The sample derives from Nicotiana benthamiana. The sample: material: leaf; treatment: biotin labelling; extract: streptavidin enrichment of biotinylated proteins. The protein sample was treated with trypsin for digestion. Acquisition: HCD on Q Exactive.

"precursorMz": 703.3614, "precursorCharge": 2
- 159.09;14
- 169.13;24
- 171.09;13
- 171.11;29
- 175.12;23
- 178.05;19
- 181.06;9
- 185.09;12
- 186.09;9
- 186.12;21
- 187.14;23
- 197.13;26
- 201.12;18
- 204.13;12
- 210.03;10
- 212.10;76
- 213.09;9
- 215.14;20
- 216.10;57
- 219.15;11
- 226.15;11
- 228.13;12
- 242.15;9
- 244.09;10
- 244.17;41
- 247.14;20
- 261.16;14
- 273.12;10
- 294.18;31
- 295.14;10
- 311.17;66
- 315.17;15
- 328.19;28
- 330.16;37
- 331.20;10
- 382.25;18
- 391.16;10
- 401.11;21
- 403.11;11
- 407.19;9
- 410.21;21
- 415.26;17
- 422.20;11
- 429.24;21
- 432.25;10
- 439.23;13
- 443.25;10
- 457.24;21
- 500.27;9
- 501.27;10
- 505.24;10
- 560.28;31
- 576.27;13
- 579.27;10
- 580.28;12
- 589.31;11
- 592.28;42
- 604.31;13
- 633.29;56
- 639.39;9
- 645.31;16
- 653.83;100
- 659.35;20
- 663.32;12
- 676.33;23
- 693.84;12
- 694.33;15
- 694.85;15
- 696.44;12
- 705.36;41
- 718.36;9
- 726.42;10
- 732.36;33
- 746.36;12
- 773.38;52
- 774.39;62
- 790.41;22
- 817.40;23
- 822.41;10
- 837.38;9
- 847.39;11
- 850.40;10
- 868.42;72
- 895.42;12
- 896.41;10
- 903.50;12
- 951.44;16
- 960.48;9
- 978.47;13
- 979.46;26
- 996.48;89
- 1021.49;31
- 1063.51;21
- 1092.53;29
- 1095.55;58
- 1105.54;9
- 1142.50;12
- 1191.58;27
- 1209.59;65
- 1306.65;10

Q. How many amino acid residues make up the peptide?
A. Residue count: 12.

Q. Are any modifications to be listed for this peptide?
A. Yes, it bears carbamidomethylation on C8.

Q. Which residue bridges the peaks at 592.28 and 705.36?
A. A difference of 113.08 is observed; it matches leucine or isoleucine (L/I), residue mass 113.08.

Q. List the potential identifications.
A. VPNVQYIC(cam)TSPK
Est. probability: 0.99

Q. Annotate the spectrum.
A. 169.13 is a2 | 197.13 is b2 | 226.15 is y2-18 | 244.17 is y2 | 311.17 is b3 | 331.20 is y3 | 432.25 is y4 | 439.23 is int PNVQ | 505.24 is int NVQY | 592.28 is y5 | 645.31 is y11-17^2 | 653.83 is y11^2 | 694.85 is precursor-17^2 | 705.36 is y6 | 868.42 is y7 | 978.47 is y8-18 | 979.46 is y8-17 | 996.48 is y8 | 1095.55 is y9 | 1191.58 is y10-18 | 1209.59 is y10 | 1306.65 is y11